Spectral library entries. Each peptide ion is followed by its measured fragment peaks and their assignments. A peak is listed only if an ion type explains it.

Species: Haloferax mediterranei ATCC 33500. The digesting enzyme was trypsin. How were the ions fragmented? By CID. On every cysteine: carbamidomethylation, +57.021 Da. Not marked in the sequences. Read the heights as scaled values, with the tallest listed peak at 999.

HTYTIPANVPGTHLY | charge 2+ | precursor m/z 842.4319
86.096: 461 = imm. L/I | 110.070: 851 = imm. H | 239.117: 651 = b2 | 295.160: 338 = y2 | 432.220: 359 = y3
485.216: 883 = b4-H2O | 499.260: 398 = b9++ | 503.223: 210 = b4 | 598.308: 481 = b5-H2O | 616.307: 667 = b5
687.333: 370 = y6 | 695.345: 469 = b13++ | 751.881: 269 = b14++ | 833.419: 999 = precursor-H2O++ | 997.520: 238 = b9
1068.543: 452 = y10 | 1252.611: 215 = b12 | 1445.727: 258 = y13
Confidence: 99%

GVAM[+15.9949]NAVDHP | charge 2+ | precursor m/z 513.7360
87.054: 144 = imm. N | 129.101: 853 = a2 | 157.097: 999 = b2 | 228.134: 168 = b3 | 253.129: 447 = y2
368.151: 160 = y3 | 375.167: 201 = b4 | 427.175: 103 = y8-NH3++ | 435.694: 652 = y8++ | 467.218: 170 = y4
485.228: 256 = y9++ | 505.220: 244 = precursor-NH3++ | 634.288: 118 = y6-H2O | 652.298: 150 = y6 | 799.344: 115 = y7
870.375: 258 = y8
Confidence: 99%